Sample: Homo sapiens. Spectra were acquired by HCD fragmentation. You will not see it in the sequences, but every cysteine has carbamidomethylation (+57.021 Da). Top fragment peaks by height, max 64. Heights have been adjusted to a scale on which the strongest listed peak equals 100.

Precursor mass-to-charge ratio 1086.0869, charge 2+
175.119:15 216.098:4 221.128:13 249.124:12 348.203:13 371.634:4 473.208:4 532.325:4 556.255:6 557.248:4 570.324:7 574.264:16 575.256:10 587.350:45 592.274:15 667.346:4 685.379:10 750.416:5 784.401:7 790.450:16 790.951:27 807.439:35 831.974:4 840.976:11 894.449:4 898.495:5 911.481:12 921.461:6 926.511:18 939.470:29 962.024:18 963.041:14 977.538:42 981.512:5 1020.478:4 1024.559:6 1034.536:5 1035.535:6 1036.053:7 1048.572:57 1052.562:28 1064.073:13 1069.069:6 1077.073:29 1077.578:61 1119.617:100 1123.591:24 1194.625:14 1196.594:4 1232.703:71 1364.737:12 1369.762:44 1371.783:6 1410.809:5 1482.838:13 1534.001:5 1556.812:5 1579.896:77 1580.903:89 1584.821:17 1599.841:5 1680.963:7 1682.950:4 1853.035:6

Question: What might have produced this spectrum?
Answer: TFAGNTPLHLAAGLGYPTLTR
Est. probability: 0.99

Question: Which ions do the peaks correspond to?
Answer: 175.119 y1, 216.098 int(NT), 221.128 a2, 249.124 b2, 348.203 int(PLH), 473.208 b5-18, 532.325 int(PLHLA), 570.324 y5-17, 574.264 b6-18, 587.350 y5, 592.274 b6, 685.379 y13^2, 750.416 y6, 784.401 b8-18, 790.450 y15^2, 790.951 y15^2 iso1, 807.439 y7, 831.974 y16-18^2, 840.976 y16^2, 921.461 b9-18, 926.511 y18^2, 939.470 b9, 962.024 y19^2, 977.538 y9, 1024.559 a10, 1034.536 b10-18, 1035.535 b10-17, 1048.572 y10, 1052.562 b10, 1077.073 parent-18^2, 1077.578 parent-17^2, 1119.617 y11, 1123.591 b11, 1194.625 b12, 1232.703 y12, 1364.737 b14, 1369.762 y13, 1482.838 y14, 1579.896 y15, 1580.903 y15 iso1, 1584.821 b16, 1680.963 y16

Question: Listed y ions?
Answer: y1, y5, y6, y7, y9, y10, y11, y12, y13, y14, y15, y16, y18 and y19.

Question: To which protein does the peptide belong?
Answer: Nuclear factor NF-kappa-B p100 subunit (NFKB2, Q00653), residues 665 to 685.

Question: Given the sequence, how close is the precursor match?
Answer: The mass error is +2.7 ppm, as the calculated m/z is 1086.0840.

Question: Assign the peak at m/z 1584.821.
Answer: m/z 1584.821 represents b16, namely the first 16 residues (TFAGNTPLHLAAGLGY), charge 1+.